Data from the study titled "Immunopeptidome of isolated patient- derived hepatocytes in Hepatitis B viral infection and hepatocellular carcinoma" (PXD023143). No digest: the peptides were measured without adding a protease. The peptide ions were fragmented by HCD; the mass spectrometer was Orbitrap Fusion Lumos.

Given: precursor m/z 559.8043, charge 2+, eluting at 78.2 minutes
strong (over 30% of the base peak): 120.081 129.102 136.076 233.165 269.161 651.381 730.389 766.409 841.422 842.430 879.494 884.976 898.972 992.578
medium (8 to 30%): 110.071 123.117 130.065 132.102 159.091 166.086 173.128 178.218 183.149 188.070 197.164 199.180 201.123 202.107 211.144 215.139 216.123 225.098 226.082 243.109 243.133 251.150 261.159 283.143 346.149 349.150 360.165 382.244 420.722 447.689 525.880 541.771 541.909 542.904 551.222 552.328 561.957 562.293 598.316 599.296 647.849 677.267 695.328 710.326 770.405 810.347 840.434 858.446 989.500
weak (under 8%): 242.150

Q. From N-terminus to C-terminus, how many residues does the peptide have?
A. Its length is 9 residues.

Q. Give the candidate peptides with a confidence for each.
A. FLQGYQLHL - 99%

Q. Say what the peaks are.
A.
132.10: y1
269.16: y2
382.24: y3
730.39: y6
858.45: y7
261.16: b2
251.15: y2-H2O
841.42: y7-NH3
233.17: a2
349.15: internal-QGY
110.07: H immonium
120.08: F immonium
136.08: Y immonium